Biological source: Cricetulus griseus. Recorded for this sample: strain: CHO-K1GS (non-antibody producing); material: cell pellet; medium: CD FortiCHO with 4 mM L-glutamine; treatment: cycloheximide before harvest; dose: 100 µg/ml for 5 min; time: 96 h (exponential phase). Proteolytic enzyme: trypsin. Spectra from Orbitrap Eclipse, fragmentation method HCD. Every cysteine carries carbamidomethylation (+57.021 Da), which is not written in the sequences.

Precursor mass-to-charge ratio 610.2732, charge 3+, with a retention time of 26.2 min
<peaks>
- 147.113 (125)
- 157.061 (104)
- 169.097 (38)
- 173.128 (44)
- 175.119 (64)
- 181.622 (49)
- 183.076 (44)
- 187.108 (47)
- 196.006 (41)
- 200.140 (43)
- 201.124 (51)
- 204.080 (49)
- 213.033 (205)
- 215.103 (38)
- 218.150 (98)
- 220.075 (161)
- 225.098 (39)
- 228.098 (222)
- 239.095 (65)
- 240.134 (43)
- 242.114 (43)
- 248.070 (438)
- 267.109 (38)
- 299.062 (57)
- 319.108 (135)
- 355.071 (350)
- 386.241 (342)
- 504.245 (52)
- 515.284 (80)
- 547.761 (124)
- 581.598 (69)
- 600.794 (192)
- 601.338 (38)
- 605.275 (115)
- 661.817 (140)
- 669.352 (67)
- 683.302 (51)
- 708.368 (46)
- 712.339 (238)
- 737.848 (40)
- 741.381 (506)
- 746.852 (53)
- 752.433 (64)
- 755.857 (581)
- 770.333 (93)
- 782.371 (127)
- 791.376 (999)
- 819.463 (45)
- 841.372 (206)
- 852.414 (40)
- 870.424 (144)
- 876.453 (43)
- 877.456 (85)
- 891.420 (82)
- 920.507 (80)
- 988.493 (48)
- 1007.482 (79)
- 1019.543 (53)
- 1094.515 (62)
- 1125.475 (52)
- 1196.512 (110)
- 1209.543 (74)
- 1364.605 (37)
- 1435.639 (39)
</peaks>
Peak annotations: 791.38: y15^2 | 755.86: y14^2 | 741.38: y7 | 248.07: b2 | 386.24: y4 | 712.34: y13^2 | 220.08: a2 | 870.42: y8 | 661.82: y12^2 | 319.11: b3 | 782.37: y15-H2O^2 | 147.11: y1 | 547.76: y10^2 | 605.28: y11^2 | 218.15: y2 | 515.28: y5 | 1007.48: y9 | 1209.54: y11 | 1094.52: y10 | 746.85: y14-H2O^2 | 504.25: y9^2 | 201.12: y2-NH3 | 240.13: int PAA | 200.14: y2-H2O | 852.41: y8-H2O | 225.10: int SH | 267.11: int HE | 169.10: int PA
Candidate sequences:
- SCASTLDSHEPEEPAAK - firm
Chemical formula: C74H117N21O31S
Calculated mass: 1827.7945 Da
Precursor error: +1.8 ppm
Share of listed intensity explained: 63%
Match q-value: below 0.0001
Protein match: tRNA (adenine(58)-N(1))-methyltransferase non-catalytic subunit TRM6 (Trmt6, G3GSC9)
Precursor neutral mass: 1827.798 Da